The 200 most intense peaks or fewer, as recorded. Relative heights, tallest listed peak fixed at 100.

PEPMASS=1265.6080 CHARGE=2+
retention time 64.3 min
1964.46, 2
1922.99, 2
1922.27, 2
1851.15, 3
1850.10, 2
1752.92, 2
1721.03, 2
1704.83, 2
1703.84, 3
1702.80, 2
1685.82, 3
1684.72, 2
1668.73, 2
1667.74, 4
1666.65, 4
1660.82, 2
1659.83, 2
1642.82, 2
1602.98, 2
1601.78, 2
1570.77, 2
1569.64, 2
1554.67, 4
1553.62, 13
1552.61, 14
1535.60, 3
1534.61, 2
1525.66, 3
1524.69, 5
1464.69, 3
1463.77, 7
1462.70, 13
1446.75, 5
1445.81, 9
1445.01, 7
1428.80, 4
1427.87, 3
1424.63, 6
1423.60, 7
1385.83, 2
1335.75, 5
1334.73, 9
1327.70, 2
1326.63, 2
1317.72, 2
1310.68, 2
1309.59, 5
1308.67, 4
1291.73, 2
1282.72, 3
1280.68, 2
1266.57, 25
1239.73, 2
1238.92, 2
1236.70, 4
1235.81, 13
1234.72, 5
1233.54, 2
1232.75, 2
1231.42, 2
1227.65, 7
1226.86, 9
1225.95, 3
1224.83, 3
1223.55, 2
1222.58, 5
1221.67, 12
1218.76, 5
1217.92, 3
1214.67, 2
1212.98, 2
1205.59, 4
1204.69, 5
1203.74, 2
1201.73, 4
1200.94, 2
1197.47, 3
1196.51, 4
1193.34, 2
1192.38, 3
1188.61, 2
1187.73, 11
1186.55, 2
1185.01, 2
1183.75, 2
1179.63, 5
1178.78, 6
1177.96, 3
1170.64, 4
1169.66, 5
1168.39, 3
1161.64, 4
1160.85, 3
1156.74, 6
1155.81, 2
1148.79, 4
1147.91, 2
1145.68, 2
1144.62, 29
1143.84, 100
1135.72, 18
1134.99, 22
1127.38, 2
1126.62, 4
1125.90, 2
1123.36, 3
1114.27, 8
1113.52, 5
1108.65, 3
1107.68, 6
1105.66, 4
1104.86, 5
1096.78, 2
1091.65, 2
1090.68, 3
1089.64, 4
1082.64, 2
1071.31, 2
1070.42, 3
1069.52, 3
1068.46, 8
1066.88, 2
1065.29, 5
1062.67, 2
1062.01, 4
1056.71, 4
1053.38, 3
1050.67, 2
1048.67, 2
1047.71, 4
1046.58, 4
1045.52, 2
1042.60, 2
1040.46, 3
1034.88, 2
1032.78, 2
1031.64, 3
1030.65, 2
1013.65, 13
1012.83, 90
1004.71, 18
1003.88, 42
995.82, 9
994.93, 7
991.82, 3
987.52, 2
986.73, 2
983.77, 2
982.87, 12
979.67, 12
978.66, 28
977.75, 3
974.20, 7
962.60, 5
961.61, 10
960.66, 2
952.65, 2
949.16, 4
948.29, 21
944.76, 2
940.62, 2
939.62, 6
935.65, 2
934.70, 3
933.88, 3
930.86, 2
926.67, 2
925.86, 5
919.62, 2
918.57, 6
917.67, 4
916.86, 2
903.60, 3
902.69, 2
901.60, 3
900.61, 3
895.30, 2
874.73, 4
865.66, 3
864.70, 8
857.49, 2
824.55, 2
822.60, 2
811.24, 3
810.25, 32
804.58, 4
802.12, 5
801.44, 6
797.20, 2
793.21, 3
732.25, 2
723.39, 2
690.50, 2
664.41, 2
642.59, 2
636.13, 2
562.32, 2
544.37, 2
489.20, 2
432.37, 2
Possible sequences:
  [+42.0106]-SDFDEFERQLNENK[+304.2054]QER (prob. 0.99)
PTMs: acetylation on the N-terminus and an iTRAQ 8-plex tag on K14
Calculated mass: 2529.2039 Da
Mass error: -1.0 ppm
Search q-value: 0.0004
Protein: Splicing factor U2AF subunit (U2af2, F2Z3T9)
Position in protein: 2-18
Residues the ladder does not order: S1-D2, F3-D4, F6-E7, K14-Q15, E16-R17
What each peak is: {"864.70": "y4", "978.66": "y5", "1107.68": "y6", "1221.67": "y7", "1334.73": "y8", "1462.70": "y9", "810.25": "y10^2+", "948.29": "y12^2+", "1012.83": "y13^2+", "1143.84": "y15^2+", "636.13": "b5", "1068.46": "b8", "1196.51": "b9", "1309.59": "b10", "1423.60": "b11", "1552.61": "b12", "1666.65": "b13", "1114.27": "b15^2+", "961.61": "y5-NH3", "1089.64": "y6-H2O", "1317.72": "y8-NH3", "1445.81": "y9-NH3", "1535.60": "b12-NH3", "865.66": "y4 isotope", "962.60": "y5-NH3 isotope", "979.67": "y5 isotope", "1069.52": "b8 isotope", "1108.65": "y6 isotope", "1197.47": "b9 isotope", "1222.58": "y7 isotope", "1310.68": "b10 isotope", "1335.75": "y8 isotope", "1424.63": "b11 isotope", "1446.75": "y9-NH3 isotope", "1463.77": "y9 isotope", "1553.62": "b12 isotope", "1667.74": "b13 isotope"}

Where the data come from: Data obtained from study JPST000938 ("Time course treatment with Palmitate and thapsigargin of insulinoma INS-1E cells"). The sample was sourced from Rattus rattus. Recorded for this sample: material: INS-1E insulinoma cells; strain: INS-1E. Digested with trypsin. These are CID spectra acquired on LTQ Orbitrap Velos. Low-resolution MS/MS; allow 0.5 m/z on fragment masses.